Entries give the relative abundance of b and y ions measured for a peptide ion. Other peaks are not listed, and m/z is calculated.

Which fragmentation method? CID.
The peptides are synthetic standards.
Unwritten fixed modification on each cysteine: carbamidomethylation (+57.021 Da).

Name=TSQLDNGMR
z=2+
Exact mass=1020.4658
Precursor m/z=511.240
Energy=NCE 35
- 175.1190  78 (y1)
- 189.0870  91 (b2)
- 239.1156  2 (y4²⁺)
- 296.6290  7 (y5²⁺)
- 306.1594  54 (y2)
- 317.1456  160 (b3)
- 353.1711  4 (y6²⁺)
- 363.1809  172 (y3)
- 417.2003  999 (y7²⁺)
- 430.2296  283 (b4)
- 460.7164  100 (y8²⁺)
- 477.2238  250 (y4)
- 545.2566  178 (b5)
- 592.2508  679 (y5)
- 659.2995  47 (b6)
- 705.3348  773 (y6)
- 716.3210  18 (b7)
- 833.3934  383 (y7)
- 847.3615  49 (b8)
- 920.4254  11 (y8)

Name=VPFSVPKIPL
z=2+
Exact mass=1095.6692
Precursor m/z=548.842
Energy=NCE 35
- 197.1284  41 (b2)
- 229.1547  754 (y2)
- 284.1969  4 (y5²⁺)
- 342.2387  104 (y3)
- 344.1969  74 (b3)
- 377.2471  6 (y7²⁺)
- 378.2262  2 (b7²⁺)
- 431.2289  114 (b4)
- 450.7813  51 (y8²⁺)
- 470.3337  17 (y4)
- 483.2946  125 (b9²⁺)
- 499.3077  999 (y9²⁺)
- 530.2973  239 (b5)
- 567.3865  842 (y5)
- 627.3501  5 (b6)
- 666.4549  113 (y6)
- 753.4869  221 (y7)
- 755.4450  107 (b7)
- 868.5291  893 (b8)
- 900.5553  239 (y8)
- 965.5818  3 (b9)
- 997.6081  19 (y9)

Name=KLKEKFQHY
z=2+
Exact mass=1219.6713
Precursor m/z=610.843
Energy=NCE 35
- 182.0812  43 (y1)
- 242.1863  38 (b2)
- 250.1656  16 (b4²⁺)
- 319.1401  122 (y2)
- 451.7766  53 (b7²⁺)
- 490.2534  36 (y7²⁺)
- 499.3239  17 (b4)
- 520.3060  999 (b8²⁺)
- 546.7955  121 (y8²⁺)
- 594.2671  194 (y4)
- 627.4188  74 (b5)
- 722.3621  146 (y5)
- 774.4872  61 (b6)
- 851.4046  249 (y6)
- 902.5458  158 (b7)
- 979.4996  169 (y7)
- 1092.5836  93 (y8)

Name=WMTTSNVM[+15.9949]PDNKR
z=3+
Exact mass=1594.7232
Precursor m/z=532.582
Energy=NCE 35
- 152.1106  1 (y2²⁺)
- 175.1190  4 (y1)
- 209.1321  3 (y3²⁺)
- 266.6455  2 (y4²⁺)
- 303.2139  3 (y2)
- 315.1719  64 (y5²⁺)
- 318.1271  91 (b2)
- 388.6896  42 (y6²⁺)
- 417.2568  10 (y3)
- 419.1747  26 (b3)
- 438.2238  50 (y7²⁺)
- 495.2453  49 (y8²⁺)
- 532.2838  2 (y4)
- 538.7613  16 (y9²⁺)
- 589.2852  139 (y10²⁺)
- 629.3365  60 (y5)
- 639.8090  999 (y11²⁺)
- 705.3292  191 (y12²⁺)
- 711.3130  9 (b12²⁺)
- 721.2974  3 (b6)
- 776.3719  7 (y6)
- 820.3658  7 (b7)
- 875.4404  1 (y7)
- 967.4012  4 (b8)
- 1076.5153  1 (y9)